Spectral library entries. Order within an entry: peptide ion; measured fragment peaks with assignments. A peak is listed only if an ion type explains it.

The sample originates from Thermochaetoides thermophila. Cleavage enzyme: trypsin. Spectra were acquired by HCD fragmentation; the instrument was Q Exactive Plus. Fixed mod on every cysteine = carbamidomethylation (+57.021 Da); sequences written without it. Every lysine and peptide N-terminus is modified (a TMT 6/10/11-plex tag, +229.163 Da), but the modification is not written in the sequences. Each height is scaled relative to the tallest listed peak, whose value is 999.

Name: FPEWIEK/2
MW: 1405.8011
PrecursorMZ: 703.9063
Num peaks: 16
120.080 62 Imm-F
227.102 75 int. PE
230.170 787 tag ion
349.243 314 a1
376.275 335 y1
377.237 597 b1
413.180 72 int. PEW
505.317 207 y2
515.792 39 y6++
603.332 142 b3
618.401 146 y3
789.412 103 b4
804.481 244 y4
902.497 71 b5
933.523 53 y5
1030.575 999 y6
Chance of being right: 0.99

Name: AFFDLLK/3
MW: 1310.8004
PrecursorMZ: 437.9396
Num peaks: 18
120.081 173 Imm-F
230.170 127 tag ion
245.183 15 y2++
263.102 22 int. FD
273.212 35 a1
301.207 150 b1
359.248 18 y1-NH3
376.275 975 y1
420.280 57 a2
448.275 359 b2
489.359 591 y2
567.349 48 a3
595.344 156 b3
602.443 60 y3
710.371 999 b4
717.470 20 y4
795.460 27 a5
823.455 88 b5
Chance of being right: 0.99

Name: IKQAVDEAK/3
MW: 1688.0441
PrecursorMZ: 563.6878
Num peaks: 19
230.170 926 tag ion
315.258 101 a1
343.253 126 b1
350.759 129 b2++
376.275 527 y1
414.787 225 b3++
447.312 368 y2
450.306 554 b4++
499.841 301 b5++
557.355 999 b6++
558.016 232 precursor-NH3+++
576.354 578 y3
621.876 290 b7++
657.395 124 b8++
673.906 392 y8++
691.381 503 y4
790.448 275 y5
861.486 200 y6
989.548 120 y7
Chance of being right: 0.99

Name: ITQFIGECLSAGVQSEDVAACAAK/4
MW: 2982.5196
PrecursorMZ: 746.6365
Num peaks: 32
120.080 238 Imm-F
133.043 333 Imm-C(cam)
187.071 126 int. GE
216.097 120 int. QS
228.133 71 int. VQ
230.170 282 tag ion
232.074 71 int. AC
245.076 57 int. ED
285.155 58 int. GVQ
303.111 77 int. AAC
332.106 58 int. SED
339.693 96 y4++
343.253 75 b1
347.101 106 int. GEC
376.275 817 y1
447.312 970 y2
460.164 137 int. QSED
518.348 759 y3
572.359 378 b3
678.380 764 y4
691.435 89 a4
719.428 999 b4
749.416 750 y5
820.454 651 y6
832.511 966 b5
889.533 351 b6
1018.576 795 b7
1034.546 169 y8
1163.592 62 y9
1178.606 307 b8
1250.619 126 y10
1291.689 113 b9
Chance of being right: 0.99

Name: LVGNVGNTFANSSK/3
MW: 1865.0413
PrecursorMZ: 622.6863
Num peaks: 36
120.080 508 Imm-F
172.071 54 int. GN
198.087 70 int. NT-H2O
202.082 54 int. NS
216.097 98 int. NT
221.127 69 int. TF-CO
230.169 241 tag ion
249.122 54 int. TF
255.108 132 int. GNT-H2O
273.118 95 int. GNT
315.258 58 a1
343.253 162 b1
359.210 54 y5-H2O++
376.274 392 y1
442.321 154 b2
463.306 565 y2
499.342 104 b3
550.338 570 y3
585.389 54 a4
613.385 912 b4
646.371 75 y4-H2O
647.354 229 y4-NH3
664.381 838 y4
684.460 138 a5
712.453 514 b5
717.409 92 y5-H2O
718.392 291 y5-NH3
735.418 999 y5
769.475 543 b6
865.457 95 y6-NH3
882.487 256 y6
883.518 499 b7
956.570 51 a8
966.557 282 b8-H2O
984.565 351 b8
1131.635 65 b9
Chance of being right: 0.99

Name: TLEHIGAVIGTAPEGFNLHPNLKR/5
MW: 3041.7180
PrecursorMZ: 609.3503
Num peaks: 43
110.071 157 Imm-H
120.080 82 Imm-F
171.112 31 int. IG
175.118 61 y1
199.107 130 int. PE-CO
227.102 122 int. PE
228.133 50 int. NL
230.170 59 tag ion
284.123 85 int. PEG
355.704 283 b4++
412.246 106 b5++
428.780 215 y5++
440.757 369 b6++
476.276 999 b7++
497.310 169 y6++
525.810 684 b8++
550.980 233 y12+++
553.852 84 y7++
554.354 89 y7++ isotope
573.343 226 b3
582.352 200 b9++
652.381 396 b11-H2O++
661.384 71 b11++
684.407 136 y9++
687.901 87 b12-H2O++
696.905 31 b12++
704.407 58 y10-NH3++
710.403 225 b4
712.919 618 y10++
768.439 70 y11-H2O++
768.932 120 y11-NH3++
777.440 451 y11++
817.453 104 y12-NH3++
823.486 66 b5
825.966 703 y12++
856.555 340 y5
861.483 59 y13++
880.510 38 b6
940.522 64 y15++
941.024 83 y15++ isotope
951.541 60 b7
993.612 65 y6
1050.610 39 b8
Chance of being right: 0.99